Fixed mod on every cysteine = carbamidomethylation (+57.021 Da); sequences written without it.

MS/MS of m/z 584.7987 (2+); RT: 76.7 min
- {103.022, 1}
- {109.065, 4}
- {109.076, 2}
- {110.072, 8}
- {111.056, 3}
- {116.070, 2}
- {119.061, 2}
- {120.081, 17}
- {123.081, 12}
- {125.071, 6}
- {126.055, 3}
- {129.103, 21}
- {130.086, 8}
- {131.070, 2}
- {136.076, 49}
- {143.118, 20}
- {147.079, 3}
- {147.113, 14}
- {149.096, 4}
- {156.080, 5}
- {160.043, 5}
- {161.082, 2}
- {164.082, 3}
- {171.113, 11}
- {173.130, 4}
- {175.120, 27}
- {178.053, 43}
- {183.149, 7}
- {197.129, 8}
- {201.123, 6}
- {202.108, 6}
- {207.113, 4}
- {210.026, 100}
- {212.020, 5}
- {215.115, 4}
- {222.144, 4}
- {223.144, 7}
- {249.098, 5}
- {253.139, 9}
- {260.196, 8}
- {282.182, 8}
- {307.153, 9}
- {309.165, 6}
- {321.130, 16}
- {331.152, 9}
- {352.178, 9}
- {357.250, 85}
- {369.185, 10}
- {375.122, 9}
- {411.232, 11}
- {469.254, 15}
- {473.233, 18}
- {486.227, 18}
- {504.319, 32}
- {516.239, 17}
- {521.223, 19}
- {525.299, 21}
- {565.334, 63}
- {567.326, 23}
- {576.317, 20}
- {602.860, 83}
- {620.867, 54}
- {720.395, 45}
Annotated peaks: immonium F = 120.08, y1-H2O = 129.10, y1-NH3 = 130.09, immonium Y = 136.08, a2 = 143.12, y1 = 147.11, b2 = 171.11, y2 = 260.20, y3 = 357.25, y4 = 504.32, y6 = 720.40
Best match: VAYDSEFPIK [0.99]
Molecular formula: C55H81N11O17
Precursor error: +1.4 ppm
Intensity explained: 29%
From protein: Uncharacterized protein (CHLRE_16g678000v5, A0A2K3CV95)
Order taken from the database: V1-A2, Y3-D4, S5-E6

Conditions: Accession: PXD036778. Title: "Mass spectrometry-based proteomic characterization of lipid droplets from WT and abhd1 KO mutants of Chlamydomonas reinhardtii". Sample organism: Chlamydomonas reinhardtii. Experimental condition: material: isolated lipid droplets; treatment: nitrogen starvation; genotype: abhd1-1 knockout. The protease here was trypsin. Instrument of acquisition: Q Exactive HF.